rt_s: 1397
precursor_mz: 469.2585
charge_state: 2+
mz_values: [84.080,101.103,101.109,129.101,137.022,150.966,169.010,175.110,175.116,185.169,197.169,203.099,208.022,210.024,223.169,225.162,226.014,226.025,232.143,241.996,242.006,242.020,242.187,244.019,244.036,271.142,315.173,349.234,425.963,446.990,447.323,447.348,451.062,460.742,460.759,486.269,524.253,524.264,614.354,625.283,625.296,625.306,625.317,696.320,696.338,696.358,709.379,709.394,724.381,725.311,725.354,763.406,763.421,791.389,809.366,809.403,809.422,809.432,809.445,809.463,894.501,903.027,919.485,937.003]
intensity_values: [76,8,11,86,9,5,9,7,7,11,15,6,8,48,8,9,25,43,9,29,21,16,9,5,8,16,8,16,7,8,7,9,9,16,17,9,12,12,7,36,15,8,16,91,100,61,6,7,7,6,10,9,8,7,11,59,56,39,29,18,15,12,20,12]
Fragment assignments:
a1 101.109
y1 175.116
b2-NH3 225.162
b2 242.187
parent-NH3++ 460.742
y4 524.253
y5 625.296
y6 696.338
b7 763.406
y7 809.422
Peptide call: KLATGYER
Confidence: confident
Modified residues: none | Chemical formula: C41H68N12O13 | Error: -0.5 ppm | Intensity explained: 19% | Bonds covered: 5 of 7 | Species: Streptomyces globisporus | Residues whose order the peaks leave open: G5-E7

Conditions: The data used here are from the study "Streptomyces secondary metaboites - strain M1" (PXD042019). The biological material was derived from Streptomyces globisporus. A Streptomyces globisporus isolate (strain M1) from the rhizosphere of a traditional medicinal plant was characterised as a source of antimicrobial secondary metabolites. Its intracellular proteome from mycelium of a three-day broth culture was profiled by a single label-free shotgun proteomics run. Sample conditions: strain: M1 (rhizosphere isolate); material: mycelium (intracellular proteins); time: 3 days; extract: tryptic/Lys-C peptides of TCA-precipitated protein. Digestion was done with trypsin. Which instrument? TripleTOF 5600.